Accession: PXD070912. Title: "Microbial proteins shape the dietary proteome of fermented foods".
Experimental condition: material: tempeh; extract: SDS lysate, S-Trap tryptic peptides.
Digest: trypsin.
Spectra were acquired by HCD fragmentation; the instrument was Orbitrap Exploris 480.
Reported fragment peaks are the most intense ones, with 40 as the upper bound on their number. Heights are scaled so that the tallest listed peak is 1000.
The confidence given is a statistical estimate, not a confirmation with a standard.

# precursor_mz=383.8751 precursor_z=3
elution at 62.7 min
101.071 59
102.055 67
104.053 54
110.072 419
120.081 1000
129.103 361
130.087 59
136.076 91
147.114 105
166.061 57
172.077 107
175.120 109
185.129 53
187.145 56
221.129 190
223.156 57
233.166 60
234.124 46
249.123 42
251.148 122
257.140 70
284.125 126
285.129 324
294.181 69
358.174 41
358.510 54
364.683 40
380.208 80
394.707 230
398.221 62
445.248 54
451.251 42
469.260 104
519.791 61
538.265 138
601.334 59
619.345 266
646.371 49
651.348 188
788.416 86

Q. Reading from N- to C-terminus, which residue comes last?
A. R (arginine).

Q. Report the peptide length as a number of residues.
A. A total of 9 residues.

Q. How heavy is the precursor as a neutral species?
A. A neutral mass of 1148.603 Da follows from (m/z − 1.00728) × 3.

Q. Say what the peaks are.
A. 175.120 y1 +R, 538.265 y4 +FSE, 651.348 y5 +I, 788.416 y6 +H, 394.707 y6^2+, 451.251 y7^2+ +I, 249.123 b2 +TF, 380.208 b6^2+, 221.129 a2, 398.221 int FIH, 102.055 imm(E), 110.072 imm(H), 120.081 imm(F)

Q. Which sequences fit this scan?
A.
1. TFIHIFSER - confident

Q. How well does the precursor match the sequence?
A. Taking 383.8732 as the calculated m/z, the error equals +4.9 ppm.

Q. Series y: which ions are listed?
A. y1, y4, y5, y6 and y7.